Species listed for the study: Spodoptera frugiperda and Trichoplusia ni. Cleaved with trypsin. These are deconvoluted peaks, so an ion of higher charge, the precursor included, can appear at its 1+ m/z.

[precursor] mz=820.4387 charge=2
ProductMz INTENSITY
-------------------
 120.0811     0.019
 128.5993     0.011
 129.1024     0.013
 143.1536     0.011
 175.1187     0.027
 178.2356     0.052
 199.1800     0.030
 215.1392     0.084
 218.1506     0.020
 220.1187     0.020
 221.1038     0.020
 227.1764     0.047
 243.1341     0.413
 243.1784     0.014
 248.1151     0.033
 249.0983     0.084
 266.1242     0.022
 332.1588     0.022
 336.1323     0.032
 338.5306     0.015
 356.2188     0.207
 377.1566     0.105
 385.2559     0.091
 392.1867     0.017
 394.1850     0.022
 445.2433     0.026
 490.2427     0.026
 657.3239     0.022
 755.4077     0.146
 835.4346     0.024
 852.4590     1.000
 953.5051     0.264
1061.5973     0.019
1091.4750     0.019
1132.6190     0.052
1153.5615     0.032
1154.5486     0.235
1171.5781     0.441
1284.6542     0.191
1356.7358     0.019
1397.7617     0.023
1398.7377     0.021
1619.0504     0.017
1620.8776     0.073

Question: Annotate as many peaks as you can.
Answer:
  175.12 y1
  199.18 internal-LI-CO
  215.14 a2
  227.18 internal-LI
  243.13 b2
  332.16 internal-IW(+31.99)
  356.22 b3
  385.26 y3
  445.24 internal-LIW(+31.99)
  755.41 y7
  835.43 y8-NH3
  852.46 y8
  953.51 y9
  1153.56 y10-H2O
  1154.55 y10-NH3
  1171.58 y10
  1284.65 y11

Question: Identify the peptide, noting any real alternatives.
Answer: LELIW(+31.99)TPPSGEPIR, very likely

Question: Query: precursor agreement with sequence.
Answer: Calculation gives m/z 820.4381, hence an error of +0.7 ppm.

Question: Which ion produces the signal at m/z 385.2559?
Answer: Peak at m/z 385.2559, assigned y3: the last 3 residues (PIR), charge 1+.

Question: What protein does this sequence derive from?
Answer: Isocitrate dehydrogenase [NADP] (LOC113504438, A0A7E5WQ99, Trichoplusia ni), residues 187 to 200 (other genes whose proteins hold it: 1).

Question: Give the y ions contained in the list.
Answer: y1, y3, y7, y8, y9, y10 and y11.